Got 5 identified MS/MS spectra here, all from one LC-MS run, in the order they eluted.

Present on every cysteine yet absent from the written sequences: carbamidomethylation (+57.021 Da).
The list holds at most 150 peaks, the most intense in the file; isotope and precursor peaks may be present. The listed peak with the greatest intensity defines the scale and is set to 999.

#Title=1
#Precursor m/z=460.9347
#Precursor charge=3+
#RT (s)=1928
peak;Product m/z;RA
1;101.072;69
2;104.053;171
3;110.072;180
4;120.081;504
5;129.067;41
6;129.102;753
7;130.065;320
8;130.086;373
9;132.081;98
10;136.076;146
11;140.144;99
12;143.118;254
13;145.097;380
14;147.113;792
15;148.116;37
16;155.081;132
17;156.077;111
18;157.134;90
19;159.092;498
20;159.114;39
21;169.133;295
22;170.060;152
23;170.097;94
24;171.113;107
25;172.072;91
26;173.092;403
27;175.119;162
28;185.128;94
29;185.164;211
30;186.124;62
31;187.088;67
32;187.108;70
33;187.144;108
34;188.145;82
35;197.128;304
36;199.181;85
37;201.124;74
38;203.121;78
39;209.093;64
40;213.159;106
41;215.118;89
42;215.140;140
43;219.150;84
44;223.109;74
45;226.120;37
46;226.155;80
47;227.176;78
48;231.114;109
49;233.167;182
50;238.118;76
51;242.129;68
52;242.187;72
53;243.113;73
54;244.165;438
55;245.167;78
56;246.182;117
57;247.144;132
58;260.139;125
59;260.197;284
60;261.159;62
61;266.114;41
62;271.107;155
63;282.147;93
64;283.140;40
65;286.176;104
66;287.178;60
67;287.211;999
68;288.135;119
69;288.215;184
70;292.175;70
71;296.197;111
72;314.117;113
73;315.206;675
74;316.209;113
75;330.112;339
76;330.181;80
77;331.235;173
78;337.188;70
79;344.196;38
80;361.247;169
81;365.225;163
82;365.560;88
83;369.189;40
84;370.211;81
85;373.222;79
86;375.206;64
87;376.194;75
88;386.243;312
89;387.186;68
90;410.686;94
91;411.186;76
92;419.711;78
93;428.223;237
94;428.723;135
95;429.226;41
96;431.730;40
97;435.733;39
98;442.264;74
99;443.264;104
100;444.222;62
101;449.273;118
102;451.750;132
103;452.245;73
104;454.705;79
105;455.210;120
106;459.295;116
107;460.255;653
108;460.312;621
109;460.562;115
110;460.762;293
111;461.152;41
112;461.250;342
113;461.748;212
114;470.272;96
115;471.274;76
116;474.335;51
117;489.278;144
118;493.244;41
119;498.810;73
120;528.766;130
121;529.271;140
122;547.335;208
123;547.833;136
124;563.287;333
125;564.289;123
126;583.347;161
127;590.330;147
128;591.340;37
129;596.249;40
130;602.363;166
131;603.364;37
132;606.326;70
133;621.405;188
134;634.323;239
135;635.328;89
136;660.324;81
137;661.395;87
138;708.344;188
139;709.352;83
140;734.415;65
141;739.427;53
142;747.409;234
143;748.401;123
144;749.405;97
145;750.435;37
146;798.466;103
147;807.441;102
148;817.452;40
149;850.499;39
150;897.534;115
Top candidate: WTPVVSKPEIPK [very high, 99%]
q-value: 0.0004
Organism: Psylliodes chrysocephalus
Fragment assignments: 129.102 is y1-H2O; 130.086 is y1-NH3; 147.113 is y1; 148.116 is y1 iso1; 159.092 is immonium W; 226.155 is y2-H2O; 244.165 is y2; 245.167 is y2 iso1; 260.139 is a2; 288.135 is b2; 292.175 is y5++; 365.225 is y10+++; 365.560 is y10+++ iso1; 449.273 is y8++; 498.810 is y9++; 547.335 is y10++; 547.833 is y10++ iso1; 583.347 is y5; 897.534 is y8

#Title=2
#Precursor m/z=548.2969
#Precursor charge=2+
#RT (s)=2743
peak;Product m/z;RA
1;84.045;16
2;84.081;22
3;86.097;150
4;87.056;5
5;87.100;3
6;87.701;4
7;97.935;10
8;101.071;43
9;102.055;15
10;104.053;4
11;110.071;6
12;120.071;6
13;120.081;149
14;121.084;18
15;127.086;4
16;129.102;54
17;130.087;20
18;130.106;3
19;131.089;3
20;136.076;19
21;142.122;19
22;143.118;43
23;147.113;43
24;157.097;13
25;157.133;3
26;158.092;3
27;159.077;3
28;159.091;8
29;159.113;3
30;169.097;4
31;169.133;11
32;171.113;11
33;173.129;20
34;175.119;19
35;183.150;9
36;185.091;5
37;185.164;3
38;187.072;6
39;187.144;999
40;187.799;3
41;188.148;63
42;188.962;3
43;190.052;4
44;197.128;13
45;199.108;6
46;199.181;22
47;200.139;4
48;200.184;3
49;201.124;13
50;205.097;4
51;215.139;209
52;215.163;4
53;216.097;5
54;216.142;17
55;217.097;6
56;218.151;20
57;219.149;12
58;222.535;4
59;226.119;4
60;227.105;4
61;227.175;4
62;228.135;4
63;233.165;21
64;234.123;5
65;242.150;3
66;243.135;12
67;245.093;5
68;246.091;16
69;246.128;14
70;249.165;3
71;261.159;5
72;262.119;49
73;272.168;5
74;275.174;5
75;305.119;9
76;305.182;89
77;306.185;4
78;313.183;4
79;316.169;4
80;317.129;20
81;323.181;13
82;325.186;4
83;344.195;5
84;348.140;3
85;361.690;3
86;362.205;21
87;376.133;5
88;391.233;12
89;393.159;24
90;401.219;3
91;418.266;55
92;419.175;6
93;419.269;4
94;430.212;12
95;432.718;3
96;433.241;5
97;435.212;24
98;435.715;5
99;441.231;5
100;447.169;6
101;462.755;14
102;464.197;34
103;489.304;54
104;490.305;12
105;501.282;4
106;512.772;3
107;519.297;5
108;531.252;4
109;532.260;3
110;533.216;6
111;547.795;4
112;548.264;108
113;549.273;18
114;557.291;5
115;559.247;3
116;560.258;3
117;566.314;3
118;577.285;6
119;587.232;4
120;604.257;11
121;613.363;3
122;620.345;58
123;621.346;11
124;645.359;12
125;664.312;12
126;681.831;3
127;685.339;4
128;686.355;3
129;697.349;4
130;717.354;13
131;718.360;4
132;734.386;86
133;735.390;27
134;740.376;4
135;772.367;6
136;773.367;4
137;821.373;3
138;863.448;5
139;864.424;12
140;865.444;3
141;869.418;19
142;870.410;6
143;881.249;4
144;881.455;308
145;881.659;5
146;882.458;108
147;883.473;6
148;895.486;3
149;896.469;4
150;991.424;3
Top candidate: TIFNMALSAK [very high, 99%]
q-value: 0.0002
Organism: Psylliodes chrysocephalus
Fragment assignments: 84.081 is immonium K-NH3; 86.097 is immonium L/I; 87.056 is immonium N; 87.100 is immonium L/I iso1; 104.053 is immonium M; 120.081 is immonium F; 121.084 is immonium F iso1; 129.102 is y1-H2O; 130.087 is y1-NH3; 130.106 is y1-H2O iso1; 131.089 is y1-NH3 iso1; 147.113 is y1; 159.077 is internal SA; 187.144 is a2; 188.148 is a2 iso1; 197.128 is b2-H2O; 200.139 is y2-H2O; 201.124 is y2-NH3; 215.139 is b2; 216.142 is b2 iso1; 218.151 is y2; 233.165 is internal IF-CO; 234.123 is internal FN-CO; 246.091 is internal NM; 261.159 is internal IF; 262.119 is internal FN; 305.182 is y3; 306.185 is y3 iso1; 316.169 is internal MAL; 317.129 is internal NMA; 344.195 is b3-H2O; 362.205 is b3; 393.159 is internal FNM; 418.266 is y4; 419.269 is y4 iso1; 430.212 is internal NMAL; 432.718 is y8-NH3++; 441.231 is y8++; 464.197 is internal FNMA; 489.304 is y5; 490.305 is y5 iso1; 620.345 is y6; 621.346 is y6 iso1; 717.354 is y7-NH3; 718.360 is y7-NH3 iso1; 734.386 is y7; 735.390 is y7 iso1; 863.448 is y8-H2O; 864.424 is y8-NH3; 881.455 is y8; 882.458 is y8 iso1

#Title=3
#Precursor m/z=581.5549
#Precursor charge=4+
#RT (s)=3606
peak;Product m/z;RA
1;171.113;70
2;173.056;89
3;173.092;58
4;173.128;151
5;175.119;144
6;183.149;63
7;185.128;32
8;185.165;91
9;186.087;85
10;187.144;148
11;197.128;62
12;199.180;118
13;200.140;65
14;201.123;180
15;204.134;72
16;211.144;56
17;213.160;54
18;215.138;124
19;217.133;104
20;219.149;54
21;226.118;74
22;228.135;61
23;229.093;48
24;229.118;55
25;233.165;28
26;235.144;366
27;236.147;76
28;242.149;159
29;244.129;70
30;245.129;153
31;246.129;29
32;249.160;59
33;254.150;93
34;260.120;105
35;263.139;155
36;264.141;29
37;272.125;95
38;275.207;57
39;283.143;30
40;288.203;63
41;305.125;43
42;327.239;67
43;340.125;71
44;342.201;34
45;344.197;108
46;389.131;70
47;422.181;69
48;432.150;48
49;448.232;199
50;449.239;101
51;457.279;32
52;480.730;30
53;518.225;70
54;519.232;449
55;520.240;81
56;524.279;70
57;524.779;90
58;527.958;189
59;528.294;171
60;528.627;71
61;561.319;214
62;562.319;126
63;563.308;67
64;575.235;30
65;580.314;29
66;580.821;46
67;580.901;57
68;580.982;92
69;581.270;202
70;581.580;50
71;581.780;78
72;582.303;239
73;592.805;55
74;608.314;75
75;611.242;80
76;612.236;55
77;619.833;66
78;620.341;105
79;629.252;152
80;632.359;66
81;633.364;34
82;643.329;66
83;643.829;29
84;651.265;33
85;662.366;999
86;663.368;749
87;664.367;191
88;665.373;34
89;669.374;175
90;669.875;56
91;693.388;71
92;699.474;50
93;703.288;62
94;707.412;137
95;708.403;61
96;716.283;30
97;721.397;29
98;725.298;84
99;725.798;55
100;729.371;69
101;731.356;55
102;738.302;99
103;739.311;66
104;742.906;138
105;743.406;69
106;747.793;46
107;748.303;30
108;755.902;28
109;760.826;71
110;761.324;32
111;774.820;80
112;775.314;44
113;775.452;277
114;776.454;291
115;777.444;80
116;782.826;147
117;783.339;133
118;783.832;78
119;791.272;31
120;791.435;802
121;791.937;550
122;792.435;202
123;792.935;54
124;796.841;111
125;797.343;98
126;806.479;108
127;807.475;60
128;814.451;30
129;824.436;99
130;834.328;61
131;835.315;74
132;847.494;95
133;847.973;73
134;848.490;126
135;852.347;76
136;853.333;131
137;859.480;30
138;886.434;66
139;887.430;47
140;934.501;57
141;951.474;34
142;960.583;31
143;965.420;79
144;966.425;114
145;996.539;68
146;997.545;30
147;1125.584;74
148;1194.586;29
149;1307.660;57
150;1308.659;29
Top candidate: DGVGDGQLPFVIEHEVENIKK [very high, 99%]
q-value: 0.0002
Organism: Psylliodes chrysocephalus
Fragment assignments: 173.056 is b2; 244.129 is a3; 272.125 is b3; 275.207 is y2; 342.201 is internal VIE; 344.197 is internal PFV; 457.279 is internal LPFV; 527.958 is y13+++; 528.294 is y13+++ iso1; 528.627 is y13+++ iso2; 611.242 is b7-H2O; 612.236 is b7-NH3; 619.833 is y10++; 629.252 is b7; 669.374 is y11++; 669.875 is y11++ iso1; 725.298 is b8-NH3; 742.906 is y12++; 743.406 is y12++ iso1; 791.435 is y13++; 791.937 is y13++ iso1; 792.435 is y13++ iso2; 792.935 is y13++ iso3; 847.973 is y14++; 859.480 is y7; 996.539 is y8; 997.545 is y8 iso1; 1125.584 is y9
Likely interfering peptide: YVTDGDSNLITLCIR (3+), giving 175.119 is y1; 263.139 is b2; 288.203 is y2; 448.232 is y3; 561.319 is y4; 651.265 is b6; 662.366 is y5; 775.452 is y6; 965.420 is b9

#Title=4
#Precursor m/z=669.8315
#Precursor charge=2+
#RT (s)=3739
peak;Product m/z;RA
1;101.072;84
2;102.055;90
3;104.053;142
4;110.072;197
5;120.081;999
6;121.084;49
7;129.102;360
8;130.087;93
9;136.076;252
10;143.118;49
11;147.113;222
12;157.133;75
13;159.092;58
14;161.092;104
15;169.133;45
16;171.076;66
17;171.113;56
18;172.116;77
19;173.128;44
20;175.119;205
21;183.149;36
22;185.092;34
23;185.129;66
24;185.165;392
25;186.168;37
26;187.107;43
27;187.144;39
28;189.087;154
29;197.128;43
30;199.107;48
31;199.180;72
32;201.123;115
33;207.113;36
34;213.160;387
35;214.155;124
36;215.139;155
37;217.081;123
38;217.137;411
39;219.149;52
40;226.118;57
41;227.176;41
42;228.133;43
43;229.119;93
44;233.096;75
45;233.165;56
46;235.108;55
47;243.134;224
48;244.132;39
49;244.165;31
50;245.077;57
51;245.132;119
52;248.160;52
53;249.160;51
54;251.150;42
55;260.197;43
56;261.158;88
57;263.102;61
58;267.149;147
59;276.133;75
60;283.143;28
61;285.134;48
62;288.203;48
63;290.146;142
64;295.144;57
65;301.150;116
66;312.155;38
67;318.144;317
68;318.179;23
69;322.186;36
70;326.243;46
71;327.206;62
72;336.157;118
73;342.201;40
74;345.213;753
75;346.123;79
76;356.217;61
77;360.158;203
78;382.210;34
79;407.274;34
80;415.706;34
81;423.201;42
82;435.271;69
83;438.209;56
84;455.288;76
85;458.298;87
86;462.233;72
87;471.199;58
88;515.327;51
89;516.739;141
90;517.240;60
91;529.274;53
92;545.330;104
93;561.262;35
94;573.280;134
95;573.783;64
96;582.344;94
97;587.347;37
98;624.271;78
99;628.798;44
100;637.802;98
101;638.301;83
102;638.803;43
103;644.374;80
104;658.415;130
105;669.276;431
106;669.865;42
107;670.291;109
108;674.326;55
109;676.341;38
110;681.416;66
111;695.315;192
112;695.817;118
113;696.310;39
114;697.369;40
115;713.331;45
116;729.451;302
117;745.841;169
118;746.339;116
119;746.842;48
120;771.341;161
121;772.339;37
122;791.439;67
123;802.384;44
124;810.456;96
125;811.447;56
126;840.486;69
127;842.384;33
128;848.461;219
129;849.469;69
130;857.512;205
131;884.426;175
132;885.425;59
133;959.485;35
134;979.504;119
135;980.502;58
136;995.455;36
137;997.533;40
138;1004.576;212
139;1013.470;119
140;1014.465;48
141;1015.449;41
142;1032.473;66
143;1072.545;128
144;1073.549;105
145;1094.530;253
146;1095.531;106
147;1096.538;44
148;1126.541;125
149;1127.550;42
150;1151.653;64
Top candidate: MLDMGFEVQIR [very high, 99%]
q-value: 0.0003
Organism: Psylliodes chrysocephalus
Fragment assignments: 101.072 is immonium Q; 102.055 is immonium E; 104.053 is immonium M; 120.081 is immonium F; 121.084 is immonium F iso1; 175.119 is y1; 217.137 is a2; 245.132 is b2; 288.203 is y2; 360.158 is b3; 515.327 is y4; 644.374 is y5; 791.439 is y6; 848.461 is y7; 849.469 is y7 iso1; 979.504 is y8; 980.502 is y8 iso1; 1094.530 is y9; 1095.531 is y9 iso1; 1096.538 is y9 iso2
Likely interfering peptide: TSFFQALSIPTK (2+), giving 147.113 is y1; 189.087 is b2; 248.160 is y2; 336.157 is b3; 345.213 is y3; 458.298 is y4; 545.330 is y5; 658.415 is y6; 729.451 is y7; 857.512 is y8; 1004.576 is y9

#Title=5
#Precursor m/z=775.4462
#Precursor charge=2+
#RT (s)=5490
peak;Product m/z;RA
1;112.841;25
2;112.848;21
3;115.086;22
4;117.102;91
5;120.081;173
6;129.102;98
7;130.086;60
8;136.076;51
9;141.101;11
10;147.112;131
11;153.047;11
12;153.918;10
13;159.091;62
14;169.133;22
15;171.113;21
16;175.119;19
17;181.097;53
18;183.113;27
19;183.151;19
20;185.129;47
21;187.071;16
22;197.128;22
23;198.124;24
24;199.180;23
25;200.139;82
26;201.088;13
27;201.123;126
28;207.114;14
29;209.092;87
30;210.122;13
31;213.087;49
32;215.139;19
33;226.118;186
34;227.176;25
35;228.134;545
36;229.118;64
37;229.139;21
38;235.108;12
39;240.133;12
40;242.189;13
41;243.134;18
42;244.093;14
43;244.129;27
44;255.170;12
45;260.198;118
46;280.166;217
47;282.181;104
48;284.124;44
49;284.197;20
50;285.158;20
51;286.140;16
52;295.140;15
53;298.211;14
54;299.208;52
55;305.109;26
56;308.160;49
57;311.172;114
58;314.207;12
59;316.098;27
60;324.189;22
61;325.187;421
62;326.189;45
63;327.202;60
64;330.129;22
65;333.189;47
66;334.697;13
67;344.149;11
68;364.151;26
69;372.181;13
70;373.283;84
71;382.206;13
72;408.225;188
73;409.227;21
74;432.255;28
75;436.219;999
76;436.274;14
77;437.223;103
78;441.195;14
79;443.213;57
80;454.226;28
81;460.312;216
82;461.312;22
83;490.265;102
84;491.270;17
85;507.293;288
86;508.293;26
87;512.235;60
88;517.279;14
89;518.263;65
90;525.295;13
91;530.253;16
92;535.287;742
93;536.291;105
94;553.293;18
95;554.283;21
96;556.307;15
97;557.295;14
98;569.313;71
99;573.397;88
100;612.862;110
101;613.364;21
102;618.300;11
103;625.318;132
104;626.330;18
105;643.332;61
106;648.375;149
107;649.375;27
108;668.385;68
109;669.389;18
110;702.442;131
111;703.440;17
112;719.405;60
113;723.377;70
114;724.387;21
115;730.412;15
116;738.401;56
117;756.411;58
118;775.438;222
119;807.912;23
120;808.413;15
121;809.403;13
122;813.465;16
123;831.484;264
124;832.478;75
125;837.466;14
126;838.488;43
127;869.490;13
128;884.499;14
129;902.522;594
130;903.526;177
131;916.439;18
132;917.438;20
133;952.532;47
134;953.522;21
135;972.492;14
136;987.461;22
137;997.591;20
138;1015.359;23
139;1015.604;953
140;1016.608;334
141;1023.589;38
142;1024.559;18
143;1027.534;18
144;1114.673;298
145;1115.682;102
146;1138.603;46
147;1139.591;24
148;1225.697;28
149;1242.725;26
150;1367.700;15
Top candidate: [-17.0265]-QPVQVLAEEISLLK [very high, 99%]
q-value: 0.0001
Organism: Psylliodes chrysocephalus
Fragment assignments: 129.102 is y1-H2O; 130.086 is y1-NH3; 147.112 is y1; 169.133 is internal PV-CO; 181.097 is a2; 183.113 is internal IS-H2O; 185.129 is internal LA; 197.128 is internal PV; 199.180 is internal LL-CO; 200.139 is internal VQ-CO; 201.088 is internal AE; 201.123 is internal IS; 209.092 is b2; 215.139 is internal EI-CO; 227.176 is internal LL; 228.134 is internal VQ; 229.139 is internal VQ iso1; 243.134 is internal EI; 260.198 is y2; 280.166 is a3; 284.197 is internal VLA; 308.160 is b3; 314.207 is internal ISL; 325.187 is internal PVQ; 326.189 is internal PVQ iso1; 327.202 is internal VQV; 330.129 is internal AEE; 373.283 is y3; 408.225 is a4; 409.227 is a4 iso1; 436.219 is b4; 437.223 is b4 iso1; 443.213 is internal LAEE; 460.312 is y4; 461.312 is y4 iso1; 507.293 is a5; 508.293 is a5 iso1; 517.279 is b5-H2O; 518.263 is b5-NH3; 535.287 is b5; 536.291 is b5 iso1; 573.397 is y5; 612.862 is y11-H2O++; 613.364 is y11-H2O++ iso1; 648.375 is b6; 649.375 is b6 iso1; 702.442 is y6; 703.440 is y6 iso1; 719.405 is b7; 813.465 is y7-H2O; 831.484 is y7; 884.499 is y8-H2O; 902.522 is y8; 903.526 is y8 iso1; 997.591 is y9-H2O; 1015.604 is y9; 1016.608 is y9 iso1; 1114.673 is y10; 1115.682 is y10 iso1; 1225.697 is y11-NH3; 1242.725 is y11

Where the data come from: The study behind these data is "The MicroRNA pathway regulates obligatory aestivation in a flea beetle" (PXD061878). Sample: Psylliodes chrysocephalus. Sample details: material: whole body, adult females (pool of 4). For digestion, trypsin was used. Acquisition details: instrument Q Exactive, fragmentation HCD.